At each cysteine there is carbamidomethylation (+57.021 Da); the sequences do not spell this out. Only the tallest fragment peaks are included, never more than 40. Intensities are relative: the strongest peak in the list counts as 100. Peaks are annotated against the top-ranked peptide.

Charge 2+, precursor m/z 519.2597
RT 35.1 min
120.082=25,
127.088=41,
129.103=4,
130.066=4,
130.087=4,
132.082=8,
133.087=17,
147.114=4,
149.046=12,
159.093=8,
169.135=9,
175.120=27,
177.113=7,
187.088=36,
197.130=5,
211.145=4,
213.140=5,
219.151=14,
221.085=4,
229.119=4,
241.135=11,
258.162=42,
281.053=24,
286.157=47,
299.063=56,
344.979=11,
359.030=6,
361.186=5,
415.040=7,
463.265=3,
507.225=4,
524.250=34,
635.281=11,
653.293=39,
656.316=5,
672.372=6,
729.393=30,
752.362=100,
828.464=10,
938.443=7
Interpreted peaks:
- 175.120: y1 +R
- 361.186: y3 +AD
- 524.250: y4 +Y
- 653.293: y5 +E
- 752.362: y6 +V
- 938.443: y7 +W
- 286.157: b2 +VW
- 507.225: y4-NH3
- 635.281: y5-H2O
- 258.162: a2
- 229.119: VE internal
- 159.093: imm(W)
Call: VWVEYADR
Assignment confidence: 99%
Modified residues: none
Molecular formula: C48H68N12O14
Mass error: +6.8 ppm
Intensity explained: 47%
Source protein: Oxidoreductase-like domain-containing protein 1 (OXLD1, Q5BKU9)
Residues: 99-106
Protein's organism: Homo sapiens
Order not shown by the fragments: A6-D7

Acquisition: The sample originates from Homo sapiens. The fragments were produced by HCD.